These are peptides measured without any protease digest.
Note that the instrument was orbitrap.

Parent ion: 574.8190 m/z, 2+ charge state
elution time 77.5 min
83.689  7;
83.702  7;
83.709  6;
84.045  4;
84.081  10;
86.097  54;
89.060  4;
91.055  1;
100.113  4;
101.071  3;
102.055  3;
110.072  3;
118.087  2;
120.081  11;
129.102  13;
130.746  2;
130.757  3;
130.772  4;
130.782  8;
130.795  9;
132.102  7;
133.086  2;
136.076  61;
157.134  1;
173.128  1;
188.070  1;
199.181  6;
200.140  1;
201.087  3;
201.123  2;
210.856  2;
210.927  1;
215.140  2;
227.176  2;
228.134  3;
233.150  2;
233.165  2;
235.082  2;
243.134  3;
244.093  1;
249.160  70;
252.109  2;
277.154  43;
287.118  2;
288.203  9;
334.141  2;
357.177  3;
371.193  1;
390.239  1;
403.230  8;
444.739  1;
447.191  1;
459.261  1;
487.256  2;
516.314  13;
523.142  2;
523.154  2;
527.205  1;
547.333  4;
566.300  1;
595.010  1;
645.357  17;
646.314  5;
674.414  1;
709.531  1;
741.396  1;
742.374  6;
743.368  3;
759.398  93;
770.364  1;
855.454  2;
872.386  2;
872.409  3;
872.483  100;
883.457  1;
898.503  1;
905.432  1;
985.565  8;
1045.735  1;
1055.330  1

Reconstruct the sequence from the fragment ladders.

The precursor at m/z 574.8190, charge 2+, has a neutral mass of 1147.623 Da.

y ladder, starting at 19.018 for water plus a proton, read from the C-terminus:
y1 132.102: +113.084 = L/I
y2 288.203: +156.101 = R
y3 403.230: +115.027 = D
y4 516.314: +113.084 = L/I
y5 645.357: +129.043 = E
y6 759.398: +114.041 = N
y7 872.483: +113.085 = L/I
y8 985.565: +113.082 = L/I
Last y -> MH+ (whole peptide): 163.07 = Y

The b series goes from the N-terminus, and its starting value is a proton (1.007):
b2 277.154: +276.147 = perhaps L/I + Y (order unknown)
b3 390.239: +113.085 = L/I

We match the spectrum to YLINEIDRI, calculated mass 1147.624 Da. The steps do not tell L from I, so the letters chosen there are not shown by the ladders.

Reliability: 99%
Identified fragments: {"132.10": "y1", "288.20": "y2", "403.23": "y3", "516.31": "y4", "645.36": "y5", "759.40": "y6", "872.48": "y7", "985.57": "y8", "277.15": "b2", "390.24": "b3", "741.40": "y6-H2O", "742.37": "y6-NH3", "855.45": "y7-NH3", "487.26": "b4-NH3", "249.16": "a2", "566.30": "p-NH3^2", "199.18": "int. LI-CO", "200.14": "int. IN-CO", "215.14": "int. EI-CO", "227.18": "int. LI", "228.13": "int. IN", "243.13": "int. EI", "244.09": "int. NE", "357.18": "int. INE", "84.05": "immonium E-H2O", "86.10": "immonium L/I", "102.06": "immonium E", "136.08": "immonium Y"}